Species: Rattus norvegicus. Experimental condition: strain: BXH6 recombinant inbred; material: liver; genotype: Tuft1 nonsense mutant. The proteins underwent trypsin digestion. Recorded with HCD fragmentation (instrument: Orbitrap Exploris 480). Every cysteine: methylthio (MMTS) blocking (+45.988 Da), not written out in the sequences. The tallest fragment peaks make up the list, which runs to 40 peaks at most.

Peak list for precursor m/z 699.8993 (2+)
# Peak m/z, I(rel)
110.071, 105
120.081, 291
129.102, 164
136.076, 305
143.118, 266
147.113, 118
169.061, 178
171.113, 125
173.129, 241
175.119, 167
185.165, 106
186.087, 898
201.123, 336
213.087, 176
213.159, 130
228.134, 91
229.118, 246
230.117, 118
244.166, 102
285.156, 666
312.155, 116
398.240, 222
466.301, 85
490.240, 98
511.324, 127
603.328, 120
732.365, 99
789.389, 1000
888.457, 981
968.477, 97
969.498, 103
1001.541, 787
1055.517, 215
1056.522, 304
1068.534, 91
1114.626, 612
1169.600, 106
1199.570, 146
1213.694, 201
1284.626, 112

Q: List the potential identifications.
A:
  GQVLLVGELWER (90%)

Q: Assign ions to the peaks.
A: [(169.061, "b2-NH3"), (175.119, "y1"), (185.165, "internal VL-CO"), (186.087, "b2"), (213.159, "internal VL"), (228.134, "internal QV"), (285.156, "b3"), (398.240, "b4"), (490.240, "y3"), (511.324, "b5"), (603.328, "y4"), (732.365, "y5"), (789.389, "y6"), (888.457, "y7"), (1001.541, "y8"), (1114.626, "y9"), (1213.694, "y10")]

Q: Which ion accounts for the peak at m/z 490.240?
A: m/z 490.240 is y3: the last 3 residues (WER), charge 1+.

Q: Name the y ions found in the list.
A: y1, y3, y4, y5, y6, y7, y8, y9 and y10.

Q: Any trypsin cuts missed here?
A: There are none.